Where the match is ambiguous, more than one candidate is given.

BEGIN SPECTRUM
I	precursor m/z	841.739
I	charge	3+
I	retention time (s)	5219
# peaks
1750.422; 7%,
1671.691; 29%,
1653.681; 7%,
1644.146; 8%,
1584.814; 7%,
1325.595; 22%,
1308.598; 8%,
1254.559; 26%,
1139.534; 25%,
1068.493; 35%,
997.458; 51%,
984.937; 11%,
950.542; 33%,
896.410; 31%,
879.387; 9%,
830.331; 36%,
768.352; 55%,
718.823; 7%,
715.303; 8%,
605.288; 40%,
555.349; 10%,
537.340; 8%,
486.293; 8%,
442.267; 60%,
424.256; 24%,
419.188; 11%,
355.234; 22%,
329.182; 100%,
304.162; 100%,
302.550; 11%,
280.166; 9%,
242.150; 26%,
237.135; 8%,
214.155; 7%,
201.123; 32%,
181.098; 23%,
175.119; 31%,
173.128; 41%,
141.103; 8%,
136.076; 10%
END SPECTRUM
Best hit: SIQLLPTVGC(+57.02)EADAATQYSVDER
Confidence: 99%
Modified residues: carbamidomethylation on C10 | Monoisotopic mass: 2522.1959 Da | Bond coverage: 16 of 22 | Neutral mass: 2522.195 Da | Order not fixed by the main ion series: S1-I2, P6-V8, G9-E11, S19-V20
What each peak is: 136.076 -> imm(Y) | 173.128 -> a2 | 175.119 -> y1 | 201.123 -> b2 | 214.155 -> internal IQ-CO | 242.150 -> internal IQ | 304.162 -> y2 | 329.182 -> b3 | 355.234 -> internal IQL | 419.188 -> y3 | 424.256 -> b4-H2O | 442.267 -> b4 | 537.340 -> b5-H2O | 555.349 -> b5 | 605.288 -> y5 | 718.823 -> y13-H2O++ | 768.352 -> y6 | 879.387 -> y7-NH3 | 896.410 -> y7 | 984.937 -> y18++ | 997.458 -> y8 | 1068.493 -> y9 | 1139.534 -> y10 | 1254.559 -> y11 | 1325.595 -> y12 | 1653.681 -> y15-H2O | 1671.691 -> y15

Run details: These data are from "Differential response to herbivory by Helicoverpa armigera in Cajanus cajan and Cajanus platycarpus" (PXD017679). Species of origin: Cajanus cajan. Sample details: material: leaf. Peptides were generated by digestion with trypsin. MS/MS acquired on Q Exactive HF.